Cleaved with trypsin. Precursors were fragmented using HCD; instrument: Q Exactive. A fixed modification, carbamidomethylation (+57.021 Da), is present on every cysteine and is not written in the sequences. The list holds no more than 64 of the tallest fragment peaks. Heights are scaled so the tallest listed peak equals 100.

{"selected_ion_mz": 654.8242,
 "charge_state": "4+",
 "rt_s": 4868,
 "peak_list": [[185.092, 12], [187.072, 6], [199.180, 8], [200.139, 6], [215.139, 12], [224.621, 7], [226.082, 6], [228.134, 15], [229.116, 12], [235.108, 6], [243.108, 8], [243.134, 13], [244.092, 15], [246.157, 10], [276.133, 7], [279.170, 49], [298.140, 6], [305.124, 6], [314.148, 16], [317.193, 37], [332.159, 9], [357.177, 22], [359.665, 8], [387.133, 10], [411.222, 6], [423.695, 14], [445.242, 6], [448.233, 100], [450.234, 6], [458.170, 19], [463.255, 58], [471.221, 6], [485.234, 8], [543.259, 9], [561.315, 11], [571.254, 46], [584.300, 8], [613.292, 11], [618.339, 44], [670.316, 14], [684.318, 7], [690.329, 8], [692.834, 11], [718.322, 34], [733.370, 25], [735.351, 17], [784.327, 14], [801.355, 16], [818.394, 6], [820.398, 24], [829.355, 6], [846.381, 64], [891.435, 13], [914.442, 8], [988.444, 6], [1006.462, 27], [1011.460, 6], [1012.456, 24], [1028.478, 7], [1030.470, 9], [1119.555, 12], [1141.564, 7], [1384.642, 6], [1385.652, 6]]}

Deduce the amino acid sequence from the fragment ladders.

The uncharged mass of the precursor at m/z 654.8242 (4+) is 2615.268 Da.

y series, reading in from the C-terminus, initial value water plus a proton (19.018):
y2 246.157: +227.139 = possibly A + R, or L/I + N, or Q + V (order not shown)
y3 317.193: +71.036 = A
y4 448.233: +131.040 = M
y5 561.315: +113.082 = L/I
y6 618.339: +57.024 = G
y7 733.370: +115.031 = D
y8 820.398: +87.028 = S
y9 891.435: +71.037 = A
y10 1006.462: +115.027 = D
y11 1119.555: +113.093 = L/I
Going from the last y ion to the whole peptide (MH+): 1496.72 = an unresolved gap

The b series is read from the N-terminus and starts from a proton (1.007):
b2 243.134: +242.127 = possibly E + L/I, or K + N (order not shown)
b3 357.177: +114.043 = N
b4 485.234: +128.057 = Q
b5 613.292: +128.058 = Q
b6 670.316: +57.024 = G
b7 801.355: +131.039 = M
b8 914.442: +113.087 = L/I
b9 1028.478: +114.036 = N
b10 1141.564: +113.086 = L/I
b12 1384.642: +243.078 = possibly D + Q, or E + N (order not shown)

From b 1384.642, y 1119.555 and the neutral mass: 113.09 = L/I

What the steps support is [242.127]NQQGMLNL[243.078]LLDASDGLMA[227.139]; they leave the rest open. Read L as L or I.

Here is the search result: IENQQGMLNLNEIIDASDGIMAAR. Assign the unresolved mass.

IE weighs 242.127, for the gap of 242.127.
NE weighs 243.086, for the gap of 243.078.
AR weighs 227.138, for the gap of 227.139.
Calculated mass 2615.268 Da; observed 2615.268 Da.

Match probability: 99%
Marked peaks: 448.233 y4; 618.339 y6; 317.193 y3; 1006.462 y10; 733.370 y7; 820.398 y8; 357.177 b3; 801.355 b7; 314.148 QQG internal; 244.092 EN internal; 228.134 LN internal; 670.316 b6; 784.327 b7-NH3; 891.435 y9; 243.134 b2; 215.139 a2; 229.116 ID internal; 1119.555 y11; 561.315 y5; 613.292 b5; 246.157 y2; 914.442 b8; 243.108 NQ internal; 485.234 b4; 1028.478 b9; 224.621 y4++; 1141.564 b10; 1011.460 b9-NH3; 200.139 LN-CO internal; 187.072 DA internal; 226.082 EN-H2O internal; 1385.652 b12 isotope; 988.444 y10-H2O; 1384.642 b12; 471.221 NLNE internal